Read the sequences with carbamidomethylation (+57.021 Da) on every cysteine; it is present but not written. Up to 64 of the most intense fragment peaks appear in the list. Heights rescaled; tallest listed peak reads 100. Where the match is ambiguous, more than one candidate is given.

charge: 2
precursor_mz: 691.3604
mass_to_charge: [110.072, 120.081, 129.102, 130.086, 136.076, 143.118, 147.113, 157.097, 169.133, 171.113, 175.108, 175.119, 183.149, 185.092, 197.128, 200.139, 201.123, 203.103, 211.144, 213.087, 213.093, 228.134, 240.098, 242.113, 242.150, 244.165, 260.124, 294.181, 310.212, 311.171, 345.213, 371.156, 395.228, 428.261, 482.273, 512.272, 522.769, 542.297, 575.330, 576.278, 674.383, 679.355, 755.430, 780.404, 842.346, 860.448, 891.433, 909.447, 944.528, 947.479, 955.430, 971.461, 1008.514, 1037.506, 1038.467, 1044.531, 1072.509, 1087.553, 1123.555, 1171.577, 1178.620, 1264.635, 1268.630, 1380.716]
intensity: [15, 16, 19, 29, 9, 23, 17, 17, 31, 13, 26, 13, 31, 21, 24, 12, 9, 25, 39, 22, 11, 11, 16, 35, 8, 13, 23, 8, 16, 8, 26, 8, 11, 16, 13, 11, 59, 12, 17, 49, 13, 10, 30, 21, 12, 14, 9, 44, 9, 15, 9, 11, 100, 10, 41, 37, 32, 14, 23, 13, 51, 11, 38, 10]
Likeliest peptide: LPVTNEM(+15.99)VHNLV (99%)
Mods: oxidation on M7
Formula: C60H100N16O19S
Calculated monoisotopic mass: 1380.7071 Da
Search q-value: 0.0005
Organism: Homo sapiens
Observed mass: 1380.706 Da
Peptide ends: one end was not made by the enzyme
Fragment annotation:
imm H: 110.072
a_2: 183.149
b_2: 211.144
b_3: 310.212
y_3: 345.213
y_4: 482.273
b_10 2+: 576.278
y_8: 971.461
b_9: 1037.506
y_9: 1072.509
b_10-CH4SO: 1087.553
y_10: 1171.577
b_11: 1264.635
y_11: 1268.630
Likely also present: TTGIVETHFTFK, charge 2, m/z 690.86; its peaks: y_1 147.113, b_2 203.103, b_3 260.124, y_2 294.181, y_3 395.228, y_4 542.297, y_5 679.355, y_6 780.404, y_7 909.447, y_8 1008.514, y_10 1178.620

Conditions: This sample is of Homo sapiens origin. Sample conditions: strain: U2OS; material: cell lysate pull-down (bound fraction); extract: nanotrap immunoprecipitation. enzyme=trypsin. Measurements were performed with Q Exactive HF as the instrument. Charge deconvolution was applied to those fragments whose charge was readable.